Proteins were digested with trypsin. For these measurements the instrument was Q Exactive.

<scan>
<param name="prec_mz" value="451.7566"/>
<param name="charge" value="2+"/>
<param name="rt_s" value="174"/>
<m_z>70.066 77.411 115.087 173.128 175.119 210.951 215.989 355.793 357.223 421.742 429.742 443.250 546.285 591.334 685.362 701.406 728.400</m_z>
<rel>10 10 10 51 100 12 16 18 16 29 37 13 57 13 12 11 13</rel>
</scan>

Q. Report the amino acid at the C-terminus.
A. That is arginine (R).

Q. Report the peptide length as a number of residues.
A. The peptide is 7 residues long.

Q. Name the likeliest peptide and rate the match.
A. TVRPHHR, 0.90

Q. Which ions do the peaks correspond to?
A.
y1 175.119
y4 546.285
b3 357.223
b5 591.334
b6 728.400
y5-NH3 685.362
a2 173.128
precursor-NH3 2+ 443.250
immonium P 70.066

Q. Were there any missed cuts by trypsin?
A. Zero.

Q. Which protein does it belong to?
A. N-acetyltransferase domain-containing protein (FRAAL6875, Q0RAP3), residues 170 to 176.

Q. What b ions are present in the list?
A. b3, b5 and b6.

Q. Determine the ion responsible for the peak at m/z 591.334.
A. You are looking at b5 at m/z 591.334, which corresponds to the first 5 residues (TVRPH), charge 1+.